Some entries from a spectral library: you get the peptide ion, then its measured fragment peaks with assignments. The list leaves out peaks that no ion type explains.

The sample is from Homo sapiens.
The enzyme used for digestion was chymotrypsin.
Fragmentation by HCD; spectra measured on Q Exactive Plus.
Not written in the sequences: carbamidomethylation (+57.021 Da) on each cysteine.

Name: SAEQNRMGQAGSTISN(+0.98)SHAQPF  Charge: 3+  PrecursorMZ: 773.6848
263.138,999 [y2]
1028.957,385 [b20++]
888.381,162 [y8]
131.081,154 [a2]
964.928,154 [b19++]
159.076,148 [b2]
686.321,105 [b6]
1002.445,98 [b9]
984.439,87 [b9-H2O]
110.071,76 [imm(H)]
1020.445,73 [b20-NH3++]
1001.469,68 [y9]
929.416,67 [b18++]
1130.494,67 [b11]
817.357,67 [b7]
424.193,65 [int SHAQ]
501.723,63 [b9++]
101.071,61 [imm(Q)]
1073.472,59 [b10]
166.086,58 [y1]
102.055,56 [imm(E)]
537.241,55 [b10++]
Match confidence: probable